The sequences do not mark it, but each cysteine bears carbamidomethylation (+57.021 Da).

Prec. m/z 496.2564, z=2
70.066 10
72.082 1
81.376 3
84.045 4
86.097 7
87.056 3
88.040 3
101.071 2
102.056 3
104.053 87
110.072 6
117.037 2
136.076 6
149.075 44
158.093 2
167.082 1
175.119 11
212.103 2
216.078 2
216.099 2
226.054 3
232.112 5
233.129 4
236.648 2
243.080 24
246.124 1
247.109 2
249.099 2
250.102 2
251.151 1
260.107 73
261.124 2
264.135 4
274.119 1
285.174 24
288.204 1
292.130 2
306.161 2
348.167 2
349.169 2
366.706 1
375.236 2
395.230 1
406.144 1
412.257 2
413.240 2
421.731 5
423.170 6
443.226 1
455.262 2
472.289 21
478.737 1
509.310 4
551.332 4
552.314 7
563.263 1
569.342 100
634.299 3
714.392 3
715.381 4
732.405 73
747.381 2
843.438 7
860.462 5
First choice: MQYPPSIR
Match confidence: 99%
Alternatives: none found
Mods: none | Elemental formula: C44H70N12O12S | Monoisotopic mass: 990.4957 Da | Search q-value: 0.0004 | Taxon: Methanococcus maripaludis | Residues whose order the peaks leave open: none
Peak annotations:
- 70.07: P immonium
- 84.05: Q-NH3 immonium
- 86.10: L/I immonium
- 101.07: Q immonium
- 104.05: M immonium
- 136.08: Y immonium
- 158.09: y1-NH3
- 175.12: y1
- 232.11: a2
- 233.13: internal-YP-CO
- 236.65: y4^2
- 243.08: b2-NH3
- 260.11: b2
- 261.12: internal-YP
- 264.14: internal-QY-CO
- 285.17: y5^2
- 288.20: y2
- 292.13: internal-QY
- 366.71: y6^2
- 375.24: y3
- 395.23: internal-PPSI
- 406.14: b3-NH3
- 421.73: y7-H2O^2
- 423.17: b3
- 455.26: y4-NH3
- 472.29: y4
- 551.33: y5-H2O
- 552.31: y5-NH3
- 569.34: y5
- 714.39: y6-H2O
- 715.38: y6-NH3
- 732.41: y6
- 843.44: y7-NH3
- 860.46: y7

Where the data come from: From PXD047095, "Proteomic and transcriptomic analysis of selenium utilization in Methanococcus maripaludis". Biological source: Methanococcus maripaludis. Experimental condition: strain: JJ (DSM 2067); genome: CP026606; material: cells; medium: McSe medium. The protein sample was treated with trypsin for digestion. MS/MS on Q Exactive, fragmentation by HCD.